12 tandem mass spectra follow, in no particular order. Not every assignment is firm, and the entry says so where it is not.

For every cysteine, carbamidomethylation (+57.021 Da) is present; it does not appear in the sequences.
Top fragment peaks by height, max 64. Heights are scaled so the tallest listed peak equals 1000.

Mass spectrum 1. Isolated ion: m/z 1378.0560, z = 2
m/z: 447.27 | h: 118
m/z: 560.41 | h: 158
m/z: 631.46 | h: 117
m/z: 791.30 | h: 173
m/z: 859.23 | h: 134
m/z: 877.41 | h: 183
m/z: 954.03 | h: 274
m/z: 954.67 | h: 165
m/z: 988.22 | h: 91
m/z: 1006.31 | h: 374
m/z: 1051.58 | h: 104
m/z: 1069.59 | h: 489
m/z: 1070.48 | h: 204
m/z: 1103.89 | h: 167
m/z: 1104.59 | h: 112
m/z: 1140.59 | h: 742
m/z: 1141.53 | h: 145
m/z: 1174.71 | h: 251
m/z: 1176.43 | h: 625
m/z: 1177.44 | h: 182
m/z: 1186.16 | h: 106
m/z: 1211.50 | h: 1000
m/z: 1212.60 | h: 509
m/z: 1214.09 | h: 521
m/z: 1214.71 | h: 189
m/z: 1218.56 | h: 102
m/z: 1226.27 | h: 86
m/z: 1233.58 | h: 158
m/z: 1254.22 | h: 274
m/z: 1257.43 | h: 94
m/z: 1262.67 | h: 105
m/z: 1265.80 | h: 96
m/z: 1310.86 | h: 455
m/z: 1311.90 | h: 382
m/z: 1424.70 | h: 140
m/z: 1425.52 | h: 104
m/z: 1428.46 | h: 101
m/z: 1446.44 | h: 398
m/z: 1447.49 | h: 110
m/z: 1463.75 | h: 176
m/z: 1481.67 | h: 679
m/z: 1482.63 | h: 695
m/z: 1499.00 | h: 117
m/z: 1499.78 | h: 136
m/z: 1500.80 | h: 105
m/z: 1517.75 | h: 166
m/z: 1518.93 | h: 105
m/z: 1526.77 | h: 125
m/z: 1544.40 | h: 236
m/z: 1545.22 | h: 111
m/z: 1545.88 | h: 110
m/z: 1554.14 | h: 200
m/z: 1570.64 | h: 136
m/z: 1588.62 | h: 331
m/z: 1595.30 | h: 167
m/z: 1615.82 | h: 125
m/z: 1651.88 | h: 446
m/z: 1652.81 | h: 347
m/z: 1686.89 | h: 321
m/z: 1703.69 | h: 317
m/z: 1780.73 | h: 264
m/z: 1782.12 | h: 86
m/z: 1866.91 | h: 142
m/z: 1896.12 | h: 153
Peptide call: DDGYIS(ph)EDEGLGNVAADYCAIDGAGK, 0.99
Measured neutral mass: 2754.097 Da
Matched peaks: 447.27 y(5), 560.41 y(6), 631.46 y(7), 791.30 y(8), 877.41 b(8)-H3PO4, 954.67 y(9), 1006.31 b(9)-H3PO4, 1051.58 y(10)-H2O, 1069.59 y(10), 1070.48 y(10) 13C, 1140.59 y(11), 1141.53 y(11) 13C, 1176.43 b(11)-H3PO4, 1177.44 b(11)-H3PO4 13C, 1211.50 y(12), 1212.60 y(12) 13C, 1214.09 y(24)-H3PO4++, 1233.58 b(12)-H3PO4, 1254.22 y(24)-H2O++, 1310.86 y(13), 1311.90 y(13) 13C, 1424.70 y(14), 1425.52 y(14) 13C, 1428.46 b(13)-NH3, 1463.75 y(15)-H2O, 1481.67 y(15), 1482.63 y(15) 13C, 1517.75 b(15)-H3PO4, 1518.93 b(15)-H3PO4 13C, 1544.40 b(14), 1545.22 b(14) 13C, 1588.62 b(16)-H3PO4, 1615.82 b(15), 1651.88 y(17), 1652.81 y(17) 13C, 1686.89 b(16), 1703.69 b(17)-H3PO4, 1780.73 y(18), 1866.91 b(18)-H3PO4, 1896.12 y(19)

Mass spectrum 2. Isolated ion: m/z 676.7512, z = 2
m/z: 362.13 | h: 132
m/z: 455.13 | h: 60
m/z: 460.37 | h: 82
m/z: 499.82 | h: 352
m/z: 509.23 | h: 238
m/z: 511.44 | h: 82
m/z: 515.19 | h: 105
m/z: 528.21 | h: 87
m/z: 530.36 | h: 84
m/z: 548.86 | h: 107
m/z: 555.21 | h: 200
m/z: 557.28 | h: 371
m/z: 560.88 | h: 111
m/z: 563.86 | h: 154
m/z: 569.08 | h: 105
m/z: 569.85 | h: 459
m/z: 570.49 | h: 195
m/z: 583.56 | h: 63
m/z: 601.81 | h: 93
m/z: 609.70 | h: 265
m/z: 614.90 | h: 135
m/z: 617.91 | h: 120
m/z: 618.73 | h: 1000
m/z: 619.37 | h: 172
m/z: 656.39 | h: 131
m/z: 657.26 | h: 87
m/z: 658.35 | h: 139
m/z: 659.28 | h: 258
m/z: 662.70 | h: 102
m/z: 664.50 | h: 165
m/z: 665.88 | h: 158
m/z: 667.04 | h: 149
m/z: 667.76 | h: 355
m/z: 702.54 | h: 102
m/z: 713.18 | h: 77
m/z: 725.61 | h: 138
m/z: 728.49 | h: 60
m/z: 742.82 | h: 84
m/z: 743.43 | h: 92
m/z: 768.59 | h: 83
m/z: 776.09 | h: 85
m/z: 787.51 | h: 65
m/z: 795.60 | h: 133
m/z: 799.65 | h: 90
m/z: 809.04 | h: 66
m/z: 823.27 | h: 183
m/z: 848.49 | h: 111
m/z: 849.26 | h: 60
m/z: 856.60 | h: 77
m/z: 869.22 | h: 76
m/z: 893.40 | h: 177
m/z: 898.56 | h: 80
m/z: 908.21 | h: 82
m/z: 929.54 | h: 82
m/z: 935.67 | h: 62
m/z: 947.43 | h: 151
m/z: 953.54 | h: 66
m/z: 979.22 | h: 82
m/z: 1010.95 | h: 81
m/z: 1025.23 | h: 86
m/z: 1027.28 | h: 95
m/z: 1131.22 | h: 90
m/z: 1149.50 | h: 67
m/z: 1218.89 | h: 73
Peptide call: TGS(ph)GFS(ph)FFGTGK, 0.50; T(ph)GSGFS(ph)FFGTGK, 0.40; T(ph)GS(ph)GFSFFGTGK, 0.10
Measured neutral mass: 1351.488 Da
Matched peaks, assuming the first: 362.13 y(4), 509.23 y(5), 530.36 b(5), 548.86 y(10)-H3PO4++, 656.39 y(6), 667.76 precursor-H2O++, 823.27 y(7), 893.40 b(8)-H3PO4, 929.54 y(9)-H3PO4, 1027.28 y(9), 1131.22 b(10)-H2O, 1149.50 b(10)

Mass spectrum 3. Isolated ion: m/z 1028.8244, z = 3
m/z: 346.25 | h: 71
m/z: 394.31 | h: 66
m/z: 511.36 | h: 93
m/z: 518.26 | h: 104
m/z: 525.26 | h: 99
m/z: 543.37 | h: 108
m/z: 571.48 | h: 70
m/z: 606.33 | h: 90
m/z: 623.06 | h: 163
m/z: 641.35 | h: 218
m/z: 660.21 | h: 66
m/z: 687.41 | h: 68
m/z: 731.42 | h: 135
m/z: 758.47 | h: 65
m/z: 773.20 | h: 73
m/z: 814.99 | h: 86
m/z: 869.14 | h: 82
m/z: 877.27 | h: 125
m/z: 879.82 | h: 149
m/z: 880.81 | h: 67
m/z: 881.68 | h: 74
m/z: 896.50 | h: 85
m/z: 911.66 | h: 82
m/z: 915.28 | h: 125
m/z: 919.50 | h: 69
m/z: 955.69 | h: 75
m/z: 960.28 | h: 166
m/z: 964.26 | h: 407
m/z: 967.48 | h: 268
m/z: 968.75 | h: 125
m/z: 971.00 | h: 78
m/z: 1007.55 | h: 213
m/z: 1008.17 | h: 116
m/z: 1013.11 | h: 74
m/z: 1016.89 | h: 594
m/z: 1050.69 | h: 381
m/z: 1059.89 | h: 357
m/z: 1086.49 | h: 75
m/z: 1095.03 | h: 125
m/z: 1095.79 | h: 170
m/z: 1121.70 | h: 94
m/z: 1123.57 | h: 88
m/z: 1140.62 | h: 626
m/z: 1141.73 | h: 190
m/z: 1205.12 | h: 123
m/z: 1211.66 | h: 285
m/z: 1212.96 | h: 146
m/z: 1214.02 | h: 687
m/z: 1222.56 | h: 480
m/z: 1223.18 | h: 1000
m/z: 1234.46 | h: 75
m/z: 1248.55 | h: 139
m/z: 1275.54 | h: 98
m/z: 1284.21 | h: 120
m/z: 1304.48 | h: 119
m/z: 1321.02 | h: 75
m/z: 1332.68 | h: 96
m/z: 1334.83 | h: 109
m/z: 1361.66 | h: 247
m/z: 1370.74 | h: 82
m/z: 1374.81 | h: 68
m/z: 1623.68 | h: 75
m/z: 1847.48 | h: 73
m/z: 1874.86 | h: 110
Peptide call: STS(ph)ATLPSAAPSTATGAASYAPAQLAAATANGR, 0.45; ST(ph)SATLPSAAPSTATGAASYAPAQLAAATANGR, 0.25; S(ph)TSATLPSAAPSTATGAASYAPAQLAAATANGR, 0.15
Measured neutral mass: 3083.451 Da
Matched peaks, assuming the first: 346.25 y(3), 518.26 y(5), 543.37 b(6)-H3PO4, 606.33 y(13)++, 641.35 b(6), 731.42 y(8), 881.68 y(19)++, 896.50 b(9), 964.26 b(21)-H2O++, 967.48 b(10) or y(21)++, 1008.17 b(23)-H3PO4++, 1050.69 y(23)-H2O++, 1059.89 y(23)++, 1095.03 y(24)++, 1123.57 y(12)-NH3 or a(12), 1140.62 y(12), 1141.73 y(12) 13C, 1211.66 y(13), 1212.96 b(26)++, 1222.56 y(27)++, 1248.55 b(27)++, 1284.21 b(28)++, 1334.83 b(29)++, 1374.81 y(14), 1623.68 b(18)

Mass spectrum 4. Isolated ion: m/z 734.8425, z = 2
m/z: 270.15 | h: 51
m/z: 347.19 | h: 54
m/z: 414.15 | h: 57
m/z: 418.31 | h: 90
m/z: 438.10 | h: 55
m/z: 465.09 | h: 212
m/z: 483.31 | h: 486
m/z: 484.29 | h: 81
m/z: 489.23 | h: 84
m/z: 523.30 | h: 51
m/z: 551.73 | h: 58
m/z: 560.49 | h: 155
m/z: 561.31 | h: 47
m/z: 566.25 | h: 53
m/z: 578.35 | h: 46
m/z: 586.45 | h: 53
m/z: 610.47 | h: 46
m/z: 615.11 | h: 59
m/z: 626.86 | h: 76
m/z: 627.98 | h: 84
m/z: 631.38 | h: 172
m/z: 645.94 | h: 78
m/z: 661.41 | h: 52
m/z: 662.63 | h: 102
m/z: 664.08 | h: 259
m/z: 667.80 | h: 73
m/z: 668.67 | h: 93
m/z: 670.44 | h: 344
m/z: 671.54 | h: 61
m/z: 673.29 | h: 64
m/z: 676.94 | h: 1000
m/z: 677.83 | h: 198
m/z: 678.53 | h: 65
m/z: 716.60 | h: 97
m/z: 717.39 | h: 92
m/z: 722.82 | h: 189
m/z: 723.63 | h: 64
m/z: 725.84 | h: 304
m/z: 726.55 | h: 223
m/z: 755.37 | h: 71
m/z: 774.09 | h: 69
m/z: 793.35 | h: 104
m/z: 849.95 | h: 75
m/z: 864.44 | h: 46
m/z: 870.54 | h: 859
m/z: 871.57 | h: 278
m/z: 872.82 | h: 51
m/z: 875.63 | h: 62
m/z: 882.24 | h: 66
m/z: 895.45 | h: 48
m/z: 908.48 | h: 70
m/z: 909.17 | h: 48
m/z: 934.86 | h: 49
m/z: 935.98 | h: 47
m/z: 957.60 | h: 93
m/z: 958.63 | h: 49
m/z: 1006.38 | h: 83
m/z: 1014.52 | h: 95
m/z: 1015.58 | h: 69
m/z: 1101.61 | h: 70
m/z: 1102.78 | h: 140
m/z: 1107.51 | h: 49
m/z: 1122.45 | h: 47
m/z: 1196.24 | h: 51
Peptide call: S(ph)SLSGSPAAAAAATAR, 0.60; SS(ph)LSGSPAAAAAATAR, 0.30
Measured neutral mass: 1467.670 Da
Matched peaks, assuming the first: 270.15 b(3)-H3PO4, 347.19 y(3), 414.15 b(5)-H3PO4, 418.31 y(4), 489.23 y(5), 560.49 y(6), 561.31 y(6) 13C, 631.38 y(7), 725.84 precursor-H2O++, 870.54 y(10), 871.57 y(10) 13C, 957.60 y(11), 958.63 y(11) 13C, 1014.52 y(12), 1015.58 y(12) 13C, 1101.61 y(13), 1122.45 b(13)

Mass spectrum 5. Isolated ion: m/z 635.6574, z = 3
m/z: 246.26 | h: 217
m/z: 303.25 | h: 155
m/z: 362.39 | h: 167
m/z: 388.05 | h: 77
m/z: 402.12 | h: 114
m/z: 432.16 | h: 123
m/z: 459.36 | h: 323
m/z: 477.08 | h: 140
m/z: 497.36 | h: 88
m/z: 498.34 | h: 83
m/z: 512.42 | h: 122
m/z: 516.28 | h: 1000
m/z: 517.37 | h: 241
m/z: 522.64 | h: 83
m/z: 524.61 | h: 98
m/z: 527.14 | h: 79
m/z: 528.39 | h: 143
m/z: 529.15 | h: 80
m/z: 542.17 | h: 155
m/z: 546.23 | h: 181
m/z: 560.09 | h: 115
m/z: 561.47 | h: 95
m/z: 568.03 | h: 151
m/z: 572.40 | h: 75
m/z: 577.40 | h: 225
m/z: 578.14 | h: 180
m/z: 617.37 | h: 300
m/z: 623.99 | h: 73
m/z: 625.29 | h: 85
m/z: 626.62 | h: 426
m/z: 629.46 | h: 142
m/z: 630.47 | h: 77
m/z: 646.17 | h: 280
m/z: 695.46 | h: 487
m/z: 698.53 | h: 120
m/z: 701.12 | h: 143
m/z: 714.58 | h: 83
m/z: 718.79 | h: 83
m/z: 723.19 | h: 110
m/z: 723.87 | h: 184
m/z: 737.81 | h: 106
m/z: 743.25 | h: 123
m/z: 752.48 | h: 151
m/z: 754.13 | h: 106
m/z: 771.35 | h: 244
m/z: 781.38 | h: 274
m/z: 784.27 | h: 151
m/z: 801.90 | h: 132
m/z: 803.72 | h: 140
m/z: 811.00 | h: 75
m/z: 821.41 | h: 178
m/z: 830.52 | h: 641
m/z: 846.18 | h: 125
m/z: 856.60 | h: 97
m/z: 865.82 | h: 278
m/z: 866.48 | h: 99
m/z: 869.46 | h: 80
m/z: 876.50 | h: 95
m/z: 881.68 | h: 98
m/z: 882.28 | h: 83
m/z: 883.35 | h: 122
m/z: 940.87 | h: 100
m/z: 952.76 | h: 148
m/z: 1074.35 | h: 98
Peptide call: NSVGSNS(ph)GVAPLLLGGVGAR, 0.50; NSVGS(ph)NSGVAPLLLGGVGAR, 0.30; NS(ph)VGSNSGVAPLLLGGVGAR, 0.20
Measured neutral mass: 1903.950 Da
Matched peaks, assuming the first: 246.26 y(2), 303.25 y(3), 459.36 y(5), 512.42 y(11)++, 516.28 y(6), 517.37 y(6) 13C, 629.46 y(7), 630.47 y(7) 13C, 695.46 b(14)++, 723.87 b(15)++, 752.48 b(16)++, 754.13 y(17)-H3PO4++, 801.90 b(17)++, 830.52 b(18)++, 952.76 y(10)

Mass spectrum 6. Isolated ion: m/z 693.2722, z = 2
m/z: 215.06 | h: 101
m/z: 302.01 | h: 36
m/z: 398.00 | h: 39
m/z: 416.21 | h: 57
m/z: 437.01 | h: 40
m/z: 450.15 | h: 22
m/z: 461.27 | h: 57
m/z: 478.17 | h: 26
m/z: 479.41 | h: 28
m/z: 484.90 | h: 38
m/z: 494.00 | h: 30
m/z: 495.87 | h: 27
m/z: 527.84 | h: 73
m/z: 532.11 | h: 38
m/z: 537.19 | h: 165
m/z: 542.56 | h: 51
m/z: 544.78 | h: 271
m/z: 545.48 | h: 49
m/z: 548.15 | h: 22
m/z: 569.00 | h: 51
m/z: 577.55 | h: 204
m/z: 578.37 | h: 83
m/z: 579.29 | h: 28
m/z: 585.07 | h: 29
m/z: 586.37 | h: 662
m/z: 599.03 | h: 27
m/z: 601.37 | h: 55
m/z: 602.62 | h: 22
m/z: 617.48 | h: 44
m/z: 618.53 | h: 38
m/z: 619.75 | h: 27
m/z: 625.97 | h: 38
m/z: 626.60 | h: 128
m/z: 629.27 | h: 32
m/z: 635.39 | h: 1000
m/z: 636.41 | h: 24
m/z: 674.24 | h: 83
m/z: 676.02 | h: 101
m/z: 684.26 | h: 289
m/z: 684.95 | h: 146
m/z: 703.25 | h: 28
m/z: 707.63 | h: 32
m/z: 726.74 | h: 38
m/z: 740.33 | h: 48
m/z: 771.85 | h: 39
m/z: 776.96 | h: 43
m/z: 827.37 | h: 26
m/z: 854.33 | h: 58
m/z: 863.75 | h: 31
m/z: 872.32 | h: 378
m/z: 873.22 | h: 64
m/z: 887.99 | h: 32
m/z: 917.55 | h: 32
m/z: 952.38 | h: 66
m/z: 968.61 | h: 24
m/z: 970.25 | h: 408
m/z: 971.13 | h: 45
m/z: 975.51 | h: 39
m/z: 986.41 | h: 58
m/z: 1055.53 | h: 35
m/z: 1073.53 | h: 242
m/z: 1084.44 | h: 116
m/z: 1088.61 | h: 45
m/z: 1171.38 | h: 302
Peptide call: TLSNPTGS(ph)SS(ph)FK, 0.80; TLSNPTGSS(ph)S(ph)FK, 0.05; TLSNPTGS(ph)S(ph)SFK, 0.05; TLSNPT(ph)GSSS(ph)FK, 0.05
Measured neutral mass: 1384.530 Da
Matched peaks, assuming the first: 215.06 b(2), 302.01 b(3), 416.21 b(4), 450.15 y(4)-H3PO4, 461.27 y(3), 537.19 y(10)-H3PO4++, 548.15 y(4), 586.37 y(10)++, 674.24 y(6)-H3PO4, 684.26 precursor-H2O++, 740.33 b(8)-H3PO4, 827.37 b(9)-H3PO4, 872.32 y(8)-H3PO4, 952.38 y(8)-H2O, 970.25 y(8), 971.13 y(8) 13C, 986.41 y(9)-H3PO4, 1073.53 y(10)-H3PO4, 1084.44 y(9), 1171.38 y(10)

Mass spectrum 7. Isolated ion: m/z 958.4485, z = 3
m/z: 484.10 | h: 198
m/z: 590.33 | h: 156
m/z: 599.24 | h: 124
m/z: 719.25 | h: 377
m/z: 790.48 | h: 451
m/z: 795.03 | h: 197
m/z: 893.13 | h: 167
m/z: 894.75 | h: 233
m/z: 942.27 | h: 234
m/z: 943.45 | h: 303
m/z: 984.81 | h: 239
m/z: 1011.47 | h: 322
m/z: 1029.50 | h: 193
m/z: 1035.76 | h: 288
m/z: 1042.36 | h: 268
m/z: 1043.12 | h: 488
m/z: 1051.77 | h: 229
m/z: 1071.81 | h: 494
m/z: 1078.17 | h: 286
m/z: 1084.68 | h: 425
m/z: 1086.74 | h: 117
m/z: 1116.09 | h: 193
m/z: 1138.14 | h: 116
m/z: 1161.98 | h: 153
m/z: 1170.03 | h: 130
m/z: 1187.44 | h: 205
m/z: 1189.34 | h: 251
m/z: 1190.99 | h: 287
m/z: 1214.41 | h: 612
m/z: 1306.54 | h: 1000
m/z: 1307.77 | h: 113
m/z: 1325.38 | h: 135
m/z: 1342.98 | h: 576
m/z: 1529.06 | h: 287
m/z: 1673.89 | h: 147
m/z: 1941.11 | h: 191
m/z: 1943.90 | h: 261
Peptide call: TSLTS(ph)VDSASPSPAYELLLAAEGEAADK, 0.25; TS(ph)LTSVDSASPSPAYELLLAAEGEAADK, 0.20; TSLTSVDS(ph)ASPSPAYELLLAAEGEAADK, 0.15; TSLT(ph)SVDSASPSPAYELLLAAEGEAADK, 0.10
Measured neutral mass: 2872.324 Da
Matched peaks, assuming the first: 590.33 y(6), 719.25 y(7), 790.48 y(8), 942.27 b(9), 1011.47 b(10)-H2O, 1029.50 b(10) or b(21)-H3PO4++, 1042.36 b(20)++, 1078.17 b(21)++, 1161.98 b(23)-H2O++, 1187.44 y(24)-H3PO4++, 1306.54 b(26)++, 1342.98 y(26)++, 1673.89 b(16)

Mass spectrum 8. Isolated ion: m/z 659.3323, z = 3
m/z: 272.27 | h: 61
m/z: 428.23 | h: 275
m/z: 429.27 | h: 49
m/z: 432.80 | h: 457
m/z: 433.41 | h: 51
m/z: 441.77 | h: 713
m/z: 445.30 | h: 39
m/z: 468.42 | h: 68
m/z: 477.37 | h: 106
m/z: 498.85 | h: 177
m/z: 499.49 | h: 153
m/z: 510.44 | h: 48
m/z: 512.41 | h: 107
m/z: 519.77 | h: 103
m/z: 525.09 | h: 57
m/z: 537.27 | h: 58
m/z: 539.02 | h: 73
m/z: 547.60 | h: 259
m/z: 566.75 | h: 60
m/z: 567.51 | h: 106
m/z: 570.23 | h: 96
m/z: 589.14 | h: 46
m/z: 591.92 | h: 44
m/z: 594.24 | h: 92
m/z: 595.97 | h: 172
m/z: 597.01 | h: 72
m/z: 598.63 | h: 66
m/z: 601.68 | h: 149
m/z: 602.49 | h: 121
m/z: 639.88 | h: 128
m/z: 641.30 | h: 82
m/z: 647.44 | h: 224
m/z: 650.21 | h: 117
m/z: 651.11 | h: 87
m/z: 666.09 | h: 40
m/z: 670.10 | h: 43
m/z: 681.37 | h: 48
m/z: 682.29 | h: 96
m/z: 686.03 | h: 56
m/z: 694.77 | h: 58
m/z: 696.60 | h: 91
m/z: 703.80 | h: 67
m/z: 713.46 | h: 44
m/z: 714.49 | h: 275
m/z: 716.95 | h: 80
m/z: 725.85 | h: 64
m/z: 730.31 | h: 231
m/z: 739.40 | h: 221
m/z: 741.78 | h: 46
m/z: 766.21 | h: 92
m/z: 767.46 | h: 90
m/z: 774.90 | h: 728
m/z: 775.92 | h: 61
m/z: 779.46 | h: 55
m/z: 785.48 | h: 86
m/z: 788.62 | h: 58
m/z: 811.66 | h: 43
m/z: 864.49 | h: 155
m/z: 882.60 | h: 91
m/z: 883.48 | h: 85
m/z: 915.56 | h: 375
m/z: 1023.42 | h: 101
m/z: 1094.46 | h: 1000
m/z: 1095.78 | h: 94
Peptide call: unassigned
Measured neutral mass: 1974.975 Da

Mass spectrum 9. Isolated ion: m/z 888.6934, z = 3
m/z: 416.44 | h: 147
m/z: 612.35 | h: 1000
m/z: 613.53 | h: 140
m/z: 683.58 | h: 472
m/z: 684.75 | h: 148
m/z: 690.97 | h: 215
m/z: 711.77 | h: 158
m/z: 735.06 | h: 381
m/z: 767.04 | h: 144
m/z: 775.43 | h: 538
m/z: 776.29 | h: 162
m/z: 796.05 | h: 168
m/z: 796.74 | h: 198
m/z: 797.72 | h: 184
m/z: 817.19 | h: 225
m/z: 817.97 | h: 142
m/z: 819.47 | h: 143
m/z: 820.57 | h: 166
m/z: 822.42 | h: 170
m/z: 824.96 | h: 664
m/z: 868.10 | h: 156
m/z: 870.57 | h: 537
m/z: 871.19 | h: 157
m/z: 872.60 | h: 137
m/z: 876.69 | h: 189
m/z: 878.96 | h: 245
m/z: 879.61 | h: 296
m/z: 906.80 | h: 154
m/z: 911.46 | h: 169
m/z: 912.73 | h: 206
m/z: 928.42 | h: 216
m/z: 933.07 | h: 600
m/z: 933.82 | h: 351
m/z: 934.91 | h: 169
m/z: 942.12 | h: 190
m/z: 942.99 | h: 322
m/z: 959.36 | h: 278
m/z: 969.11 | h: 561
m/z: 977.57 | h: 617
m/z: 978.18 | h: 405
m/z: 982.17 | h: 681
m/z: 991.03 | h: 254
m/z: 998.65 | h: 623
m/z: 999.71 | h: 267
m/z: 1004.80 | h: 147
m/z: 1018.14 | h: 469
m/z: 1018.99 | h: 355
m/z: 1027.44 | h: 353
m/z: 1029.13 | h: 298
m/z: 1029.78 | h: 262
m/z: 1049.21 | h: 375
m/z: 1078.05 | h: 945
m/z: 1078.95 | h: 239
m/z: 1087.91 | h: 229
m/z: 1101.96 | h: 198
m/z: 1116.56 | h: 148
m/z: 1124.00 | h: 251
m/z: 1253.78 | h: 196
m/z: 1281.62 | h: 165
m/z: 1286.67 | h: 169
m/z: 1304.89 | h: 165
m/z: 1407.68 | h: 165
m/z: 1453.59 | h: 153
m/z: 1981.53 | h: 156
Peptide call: unidentified
Measured neutral mass: 2663.058 Da

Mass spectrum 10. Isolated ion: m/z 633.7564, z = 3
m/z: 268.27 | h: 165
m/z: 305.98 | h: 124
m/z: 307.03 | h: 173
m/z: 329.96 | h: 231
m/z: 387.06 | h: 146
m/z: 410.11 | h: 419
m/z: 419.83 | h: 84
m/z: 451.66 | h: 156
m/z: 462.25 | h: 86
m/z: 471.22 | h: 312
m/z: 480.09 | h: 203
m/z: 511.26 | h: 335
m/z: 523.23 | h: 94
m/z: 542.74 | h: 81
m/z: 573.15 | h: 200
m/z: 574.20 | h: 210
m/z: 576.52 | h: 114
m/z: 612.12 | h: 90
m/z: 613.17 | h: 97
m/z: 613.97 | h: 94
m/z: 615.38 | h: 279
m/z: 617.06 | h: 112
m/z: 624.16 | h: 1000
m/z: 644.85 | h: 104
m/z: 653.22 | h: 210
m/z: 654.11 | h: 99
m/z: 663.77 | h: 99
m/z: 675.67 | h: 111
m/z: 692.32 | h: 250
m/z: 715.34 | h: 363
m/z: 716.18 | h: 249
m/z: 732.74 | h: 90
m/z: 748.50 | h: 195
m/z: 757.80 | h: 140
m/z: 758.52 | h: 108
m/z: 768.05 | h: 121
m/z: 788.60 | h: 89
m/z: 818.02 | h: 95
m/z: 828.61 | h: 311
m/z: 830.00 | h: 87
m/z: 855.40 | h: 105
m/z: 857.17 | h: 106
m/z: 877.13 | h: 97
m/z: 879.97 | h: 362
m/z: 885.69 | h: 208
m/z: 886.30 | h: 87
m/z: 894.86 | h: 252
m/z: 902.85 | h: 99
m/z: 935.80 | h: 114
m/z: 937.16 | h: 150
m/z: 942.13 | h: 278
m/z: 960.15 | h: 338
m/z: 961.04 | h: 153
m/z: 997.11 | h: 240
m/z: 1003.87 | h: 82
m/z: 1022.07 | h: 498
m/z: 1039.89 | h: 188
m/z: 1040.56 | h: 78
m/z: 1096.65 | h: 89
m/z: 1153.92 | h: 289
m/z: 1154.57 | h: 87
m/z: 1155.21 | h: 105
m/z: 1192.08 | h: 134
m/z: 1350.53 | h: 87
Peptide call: no confident match
Measured neutral mass: 1898.247 Da

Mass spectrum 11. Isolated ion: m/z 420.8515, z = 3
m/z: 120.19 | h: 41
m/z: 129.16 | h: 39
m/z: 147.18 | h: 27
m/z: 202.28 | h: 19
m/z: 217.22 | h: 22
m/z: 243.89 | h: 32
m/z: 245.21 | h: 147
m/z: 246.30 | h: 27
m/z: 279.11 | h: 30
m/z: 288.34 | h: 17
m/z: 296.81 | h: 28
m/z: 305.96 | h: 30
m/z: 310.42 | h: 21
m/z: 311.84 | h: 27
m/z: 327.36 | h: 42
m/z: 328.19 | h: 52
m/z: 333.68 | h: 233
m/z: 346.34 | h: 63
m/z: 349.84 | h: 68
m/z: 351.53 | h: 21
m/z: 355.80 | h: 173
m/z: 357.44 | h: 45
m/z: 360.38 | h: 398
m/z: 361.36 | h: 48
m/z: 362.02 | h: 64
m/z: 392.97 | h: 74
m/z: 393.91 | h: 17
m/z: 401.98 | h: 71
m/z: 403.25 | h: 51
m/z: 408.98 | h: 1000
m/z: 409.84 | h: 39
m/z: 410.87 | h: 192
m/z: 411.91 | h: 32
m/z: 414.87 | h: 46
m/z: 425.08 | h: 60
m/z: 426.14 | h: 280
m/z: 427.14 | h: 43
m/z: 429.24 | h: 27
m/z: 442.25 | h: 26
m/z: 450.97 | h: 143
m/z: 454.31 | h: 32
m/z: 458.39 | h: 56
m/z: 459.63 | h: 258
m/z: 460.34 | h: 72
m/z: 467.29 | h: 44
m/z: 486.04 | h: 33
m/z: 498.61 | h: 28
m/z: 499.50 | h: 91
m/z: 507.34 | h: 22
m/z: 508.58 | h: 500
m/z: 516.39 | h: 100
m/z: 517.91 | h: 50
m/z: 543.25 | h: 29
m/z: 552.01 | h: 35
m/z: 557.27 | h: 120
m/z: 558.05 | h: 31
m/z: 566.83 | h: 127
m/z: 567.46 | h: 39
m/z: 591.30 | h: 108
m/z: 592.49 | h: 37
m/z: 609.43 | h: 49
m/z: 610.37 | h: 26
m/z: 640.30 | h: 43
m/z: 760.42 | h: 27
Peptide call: AWS(ph)S(ph)PLVVGGK, 0.25; AGDRS(ph)HPDTPK, 0.05
Measured neutral mass: 1259.533 Da
Matched peaks, assuming the first: 147.18 y(1), 360.38 y(4), 361.36 y(4) 13C, 459.63 y(5), 508.58 b(10)-H3PO4++, 591.30 b(5)-H3PO4, 592.49 b(5)-H3PO4 13C

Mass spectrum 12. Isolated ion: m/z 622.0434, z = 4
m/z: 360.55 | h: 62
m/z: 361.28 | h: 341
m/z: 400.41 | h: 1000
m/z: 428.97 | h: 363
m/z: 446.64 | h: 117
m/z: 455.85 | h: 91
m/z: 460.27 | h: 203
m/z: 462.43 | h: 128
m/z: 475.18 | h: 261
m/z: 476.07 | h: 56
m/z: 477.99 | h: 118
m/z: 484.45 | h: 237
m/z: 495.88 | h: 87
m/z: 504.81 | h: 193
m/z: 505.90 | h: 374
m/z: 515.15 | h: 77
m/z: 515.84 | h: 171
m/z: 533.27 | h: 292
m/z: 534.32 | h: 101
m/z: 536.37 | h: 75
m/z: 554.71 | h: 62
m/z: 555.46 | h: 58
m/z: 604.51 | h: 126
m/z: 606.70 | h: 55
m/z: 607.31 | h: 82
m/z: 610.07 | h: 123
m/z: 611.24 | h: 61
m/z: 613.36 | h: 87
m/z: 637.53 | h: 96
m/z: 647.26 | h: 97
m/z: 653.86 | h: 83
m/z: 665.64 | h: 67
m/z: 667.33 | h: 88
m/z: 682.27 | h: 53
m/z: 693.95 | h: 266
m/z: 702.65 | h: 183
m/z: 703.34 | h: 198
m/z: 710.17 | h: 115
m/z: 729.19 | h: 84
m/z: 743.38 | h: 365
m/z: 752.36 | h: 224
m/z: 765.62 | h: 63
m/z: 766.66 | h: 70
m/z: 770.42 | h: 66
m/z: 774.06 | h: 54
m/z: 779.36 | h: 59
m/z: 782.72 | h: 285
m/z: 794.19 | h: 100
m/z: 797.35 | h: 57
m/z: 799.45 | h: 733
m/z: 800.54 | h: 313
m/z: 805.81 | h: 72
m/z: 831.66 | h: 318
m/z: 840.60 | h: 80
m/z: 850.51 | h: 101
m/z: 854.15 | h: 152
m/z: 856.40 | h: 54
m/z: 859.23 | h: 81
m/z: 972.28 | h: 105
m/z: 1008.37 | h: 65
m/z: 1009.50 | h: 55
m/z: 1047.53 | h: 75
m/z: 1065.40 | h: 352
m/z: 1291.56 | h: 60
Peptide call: no peptide assigned
Measured neutral mass: 2484.144 Da

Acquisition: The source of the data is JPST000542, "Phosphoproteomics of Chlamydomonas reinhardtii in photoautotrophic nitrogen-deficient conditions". Enzyme used for proteolysis: trypsin. Instrument used: LTQ Orbitrap. Low-resolution MS/MS; allow 0.5 m/z on fragment masses.